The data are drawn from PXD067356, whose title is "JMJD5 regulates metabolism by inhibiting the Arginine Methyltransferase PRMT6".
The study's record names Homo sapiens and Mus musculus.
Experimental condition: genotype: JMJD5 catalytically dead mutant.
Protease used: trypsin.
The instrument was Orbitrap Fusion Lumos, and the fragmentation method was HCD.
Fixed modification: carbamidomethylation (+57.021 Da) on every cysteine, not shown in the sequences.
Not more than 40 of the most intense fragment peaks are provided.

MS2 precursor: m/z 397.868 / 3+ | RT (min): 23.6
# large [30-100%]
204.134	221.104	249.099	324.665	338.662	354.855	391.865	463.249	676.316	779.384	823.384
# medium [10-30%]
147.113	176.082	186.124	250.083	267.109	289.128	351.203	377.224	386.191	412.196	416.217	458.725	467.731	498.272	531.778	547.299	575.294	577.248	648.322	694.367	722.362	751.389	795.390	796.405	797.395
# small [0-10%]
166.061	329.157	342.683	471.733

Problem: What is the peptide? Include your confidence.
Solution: EHGDRVFFGK
Reliability: almost certain, 99%

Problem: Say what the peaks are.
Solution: 147.113 y1, 186.124 y2-H2O, 204.134 y2, 249.099 b2-H2O, 267.109 b2, 289.128 b5-H2O^2, 329.157 int GDR, 338.662 b6-H2O^2, 351.203 y3, 354.855 y9^3, 377.224 y6^2, 391.865 prec-H2O^3, 412.196 b7-H2O^2, 463.249 y8^2, 498.272 y4, 531.778 y9^2, 577.248 b5-H2O, 676.316 b6-H2O, 823.384 b7-H2O